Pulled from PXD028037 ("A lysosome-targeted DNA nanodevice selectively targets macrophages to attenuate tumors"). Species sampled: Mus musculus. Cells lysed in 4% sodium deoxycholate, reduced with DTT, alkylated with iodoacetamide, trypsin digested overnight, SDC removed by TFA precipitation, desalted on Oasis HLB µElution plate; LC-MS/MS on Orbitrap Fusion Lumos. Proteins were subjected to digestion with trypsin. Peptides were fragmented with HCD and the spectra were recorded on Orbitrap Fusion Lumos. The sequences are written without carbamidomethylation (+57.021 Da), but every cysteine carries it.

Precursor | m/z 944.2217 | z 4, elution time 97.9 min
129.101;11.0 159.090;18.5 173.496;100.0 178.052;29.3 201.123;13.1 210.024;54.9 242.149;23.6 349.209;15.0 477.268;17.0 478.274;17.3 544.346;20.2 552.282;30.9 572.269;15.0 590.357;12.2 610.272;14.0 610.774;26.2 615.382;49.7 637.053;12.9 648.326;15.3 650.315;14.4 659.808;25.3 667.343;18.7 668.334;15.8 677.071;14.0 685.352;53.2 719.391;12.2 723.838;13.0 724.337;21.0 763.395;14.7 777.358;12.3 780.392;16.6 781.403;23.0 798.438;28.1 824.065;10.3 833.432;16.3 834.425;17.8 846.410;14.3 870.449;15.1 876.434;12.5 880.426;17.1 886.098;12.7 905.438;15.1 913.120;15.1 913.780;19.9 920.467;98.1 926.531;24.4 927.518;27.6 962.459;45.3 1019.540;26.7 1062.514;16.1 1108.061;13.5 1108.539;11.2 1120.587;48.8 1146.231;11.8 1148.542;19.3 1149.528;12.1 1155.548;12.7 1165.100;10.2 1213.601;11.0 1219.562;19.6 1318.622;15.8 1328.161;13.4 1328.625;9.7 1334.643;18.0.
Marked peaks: 920.467 y8, 1120.587 y10, 552.282 y10-NH3^2+, 1019.540 y9, 659.808 b11^2+, 242.149 b2, 724.337 b12^2+ M+1, 478.274 b4, 477.268 y4, 780.392 b13^2+, 833.432 y7, 1318.622 b11, 349.209 y3, 610.272 b10^2+, 1108.061 y20^2+, 723.838 b12^2+, 590.357 y5, 719.391 y6, 129.101 y1-H2O
Possible sequences:
* IQVHYYEDGNVQLVSHKDVQDSVTVSNEIQTTK - 90%
PTMs: none
Molecular formula: C163H257N45O58
Calculated monoisotopic mass: 3772.8544 Da
Mass error: +0.9 ppm
Matched intensity: 32%
Bond coverage: 14 of 32
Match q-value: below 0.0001
Species: Mus musculus
Residues whose order the peaks leave open: I1-Q2, V3-H4, Y5-N10, V14-V23, T31-K33